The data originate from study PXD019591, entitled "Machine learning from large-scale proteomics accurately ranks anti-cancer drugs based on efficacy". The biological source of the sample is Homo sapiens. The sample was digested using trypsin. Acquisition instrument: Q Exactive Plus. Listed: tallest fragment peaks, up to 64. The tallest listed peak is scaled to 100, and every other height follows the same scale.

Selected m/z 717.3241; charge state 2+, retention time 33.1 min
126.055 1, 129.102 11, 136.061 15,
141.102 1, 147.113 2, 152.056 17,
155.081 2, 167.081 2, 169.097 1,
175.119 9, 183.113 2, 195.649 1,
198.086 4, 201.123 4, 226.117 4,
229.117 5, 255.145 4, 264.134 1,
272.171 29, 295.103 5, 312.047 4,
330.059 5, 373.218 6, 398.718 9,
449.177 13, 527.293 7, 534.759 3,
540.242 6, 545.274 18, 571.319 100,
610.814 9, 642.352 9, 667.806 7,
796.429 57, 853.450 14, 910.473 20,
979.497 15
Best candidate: LDQS[+79.9663]GGPGAPTTPR
How sure: 99%
Formula: C56H93N18O24P
Precursor error: -0.8 ppm
Explained intensity: 70%
Protein match: Dysferlin (DYSF, O75923)
Position in protein: 174-187
Measured neutral mass: 1432.634 Da
Order not fixed by the main ion series: L1-D2, Q3-S4, P7-G8, P10-T11
Assigned peaks:
126.055 1 unknown, 129.102 11 unknown, 136.061 15 unknown,
141.102 1 int(AP-CO), 147.113 2 unknown, 152.056 17 unknown,
155.081 2 int(GP), 167.081 2 unknown, 169.097 1 int(AP),
175.119 9 y1, 183.113 2 unknown, 195.649 1 unknown,
198.086 4 unknown, 201.123 4 a2, 226.117 4 int(PGA),
229.117 5 b2, 255.145 4 y2-NH3, 264.134 1 unknown,
272.171 29 y2, 295.103 5 unknown, 312.047 4 unknown,
330.059 5 unknown, 373.218 6 y3, 398.718 9 y8++,
449.177 13 unknown, 527.293 7 unknown, 534.759 3 unknown,
540.242 6 b6-H3PO4, 545.274 18 unknown, 571.319 100 y5,
610.814 9 unknown, 642.352 9 y6, 667.806 7 unknown,
796.429 57 y8, 853.450 14 y9, 910.473 20 y10,
979.497 15 y11-H3PO4